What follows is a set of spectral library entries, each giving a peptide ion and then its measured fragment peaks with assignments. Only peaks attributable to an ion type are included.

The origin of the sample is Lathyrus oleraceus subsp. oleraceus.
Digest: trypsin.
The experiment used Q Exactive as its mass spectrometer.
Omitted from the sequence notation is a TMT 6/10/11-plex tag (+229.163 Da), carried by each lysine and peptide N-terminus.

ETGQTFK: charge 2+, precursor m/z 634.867
120.08	3	imm. F
230.17	100	intact tag
287.14	4	TGQ internal
331.22	23	a1+
359.21	31	b1+
376.28	32	y1+
432.27	6	a2+
460.26	12	b2+
489.29	2	a3+
517.28	13	b3+
523.34	22	y2+
617.35	15	a4+
624.39	21	y3+
645.34	28	b4+
718.39	7	a5+
728.38	6	b5-H2O+
746.39	17	b5+
752.45	3	y4+
809.47	10	y5+
865.46	6	a6+
893.45	9	b6+
910.52	13	y6+
Reliability: near certain, 99%

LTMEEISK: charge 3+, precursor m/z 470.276
230.17	39	intact tag
241.08	4	EE-H2O internal
259.09	2	EE internal
315.26	12	a1+
343.25	29	b1+
376.28	32	y1+
416.31	5	a2+
426.29	8	b2-H2O+
444.30	50	b2+
463.31	100	y2+
547.35	13	a3+
557.33	5	b3-H2O+
575.34	29	b3+
576.39	15	y3+
676.39	19	a4+
687.42	2	y4-H2O+
704.38	51	b4+
705.43	1	y4+
805.43	14	a5+
815.42	1	b5-H2O+
833.43	23	b5+
Reliability: near certain, 99%

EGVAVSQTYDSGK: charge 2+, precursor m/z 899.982
216.10	5	SQ internal
228.13	3	GVA internal
230.17	100	intact tag
331.22	16	a1+
359.21	26	b1+
376.28	17	y1+
388.24	4	a2+
416.23	33	b2+
433.30	14	y2+
487.31	34	a3+
515.30	51	b3+
520.33	56	y3+
558.35	6	a4+
586.34	57	b4+
635.36	14	y4+
657.42	9	a5+
685.41	21	b5+
754.43	4	b6-H2O+
772.44	14	b6+
798.42	12	y5+
1010.50	4	y7-NH3+
1027.54	5	y7+
1114.56	22	y8+
1213.63	7	y9+
1279.64	9	b10+
1284.66	8	y10+
1798.96	31	precursor+
Reliability: near certain, 99%

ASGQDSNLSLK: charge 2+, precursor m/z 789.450
230.17	100	intact tag
273.21	19	a1+
301.21	19	b1+
360.24	5	a2+
376.28	34	y1+
388.15	3	SGQD internal
388.24	12	b2+
417.27	2	a3+
445.26	8	b3+
489.36	15	y2+
545.33	4	a4+
573.32	10	b4+
576.39	22	y3+
670.33	3	b5-H2O+
688.35	42	b5+
689.48	9	y4+
775.38	5	b6+
803.52	4	y5+
861.43	5	a7+
889.42	33	b7+
890.55	14	y6+
974.51	7	a8+
985.49	2	b8-NH3+
1002.51	8	b8+
1089.54	6	b9+
1184.60	3	b10-H2O+
1277.69	6	y10+
1577.89	56	precursor+
Reliability: near certain, 99%

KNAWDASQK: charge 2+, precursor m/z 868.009
230.17	84	intact tag
376.28	21	y1+
504.33	9	y2+
537.31	7	b5++
559.43	10	a1+
587.43	20	b1+
591.37	5	y3+
662.40	50	y4+
701.47	23	b2+
744.52	14	a3+
772.51	16	b3+
777.43	9	y5+
963.51	8	y6+
1073.62	69	b5+
1144.66	9	b6+
1148.59	16	y8+
1359.76	6	b8+
1735.01	100	precursor+
Reliability: near certain, 99%